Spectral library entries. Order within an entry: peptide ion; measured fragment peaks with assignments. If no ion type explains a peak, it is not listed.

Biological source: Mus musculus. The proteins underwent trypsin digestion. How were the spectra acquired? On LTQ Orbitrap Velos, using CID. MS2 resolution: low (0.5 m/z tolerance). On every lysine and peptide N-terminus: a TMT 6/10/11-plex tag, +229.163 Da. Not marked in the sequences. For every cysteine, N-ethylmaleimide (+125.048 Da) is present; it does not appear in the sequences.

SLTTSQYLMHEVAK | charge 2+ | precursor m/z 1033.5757
[376.30, 233] y1
[447.32, 473] y2
[546.34, 438] y3
[547.31, 162] y3 13C
[632.47, 197] b4
[675.42, 399] y4
[719.20, 268] b5
[761.01, 361] b11²⁺
[812.49, 999] y5
[847.43, 472] b6
[848.44, 256] b6 13C
[943.48, 631] y6
[1010.36, 652] b7
[1056.49, 349] y7
[1123.60, 813] b8
[1219.60, 396] y8
[1254.61, 530] b9
[1434.70, 190] y10
Certainty: 99%

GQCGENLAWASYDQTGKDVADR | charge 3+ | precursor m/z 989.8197
[460.33, 148] y4
[461.20, 46] y4 13C
[609.98, 247] y9²⁺
[792.61, 59] y12²⁺
[829.31, 56] b5
[921.21, 87] y14²⁺
[943.43, 55] b6
[956.57, 98] y15²⁺
[1056.47, 82] b7
[1057.36, 58] b7 13C
[1070.53, 100] y17²⁺
[1127.45, 197] b8
[1128.44, 134] b8 13C
[1218.65, 41] y9
[1254.89, 567] b18²⁺
[1277.09, 47] y20²⁺
[1304.22, 48] b19²⁺
[1313.47, 78] b9
[1314.60, 42] b9 13C
[1333.67, 51] y10
[1384.58, 112] b10
[1385.64, 68] b10 13C
[1397.58, 999] b21²⁺
[1496.56, 74] y11
[1583.78, 40] y12
[1584.75, 44] y12 13C
[1749.60, 168] b13
[1750.65, 209] b13 13C
Certainty: 99%